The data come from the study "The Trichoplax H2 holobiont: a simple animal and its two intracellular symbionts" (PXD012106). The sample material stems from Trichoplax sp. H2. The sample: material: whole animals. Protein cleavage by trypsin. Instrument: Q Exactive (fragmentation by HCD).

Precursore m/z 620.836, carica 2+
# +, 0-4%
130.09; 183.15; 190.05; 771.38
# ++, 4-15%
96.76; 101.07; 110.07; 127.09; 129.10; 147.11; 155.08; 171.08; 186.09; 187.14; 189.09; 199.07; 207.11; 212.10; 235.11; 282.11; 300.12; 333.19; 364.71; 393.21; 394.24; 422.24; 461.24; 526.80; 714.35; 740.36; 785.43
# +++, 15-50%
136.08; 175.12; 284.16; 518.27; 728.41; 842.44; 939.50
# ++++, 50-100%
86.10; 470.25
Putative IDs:
- STLPGGPIGGQTR, 0.99
Modifications: none; Theoretical neutral mass: 1239.6571 Da; Cleavages seen: 8 of 12; Protein match: SURF1-like protein (TRIADDRAFT_63643, B3RP07); Residues whose order the peaks leave open: S1-T2, P7-I8, G10-T12
Fragment annotation: 470.25 = y10 2+, 86.10 = L/I immonium, 939.50 = y10, 842.44 = y9, 284.16 = b3-H2O, 518.27 = y5, 175.12 = y1, 728.41 = y7, 155.08 = internal-PG, 189.09 = b2, 171.08 = b2-H2O, 212.10 = internal-PGG, 785.43 = y8, 526.80 = y11 2+, 461.24 = y4, 422.24 = internal-PGGPI, 364.71 = y7 2+, 186.09 = internal-GQ, 101.07 = Q immonium, 127.09 = internal-PG-CO, 393.21 = y8 2+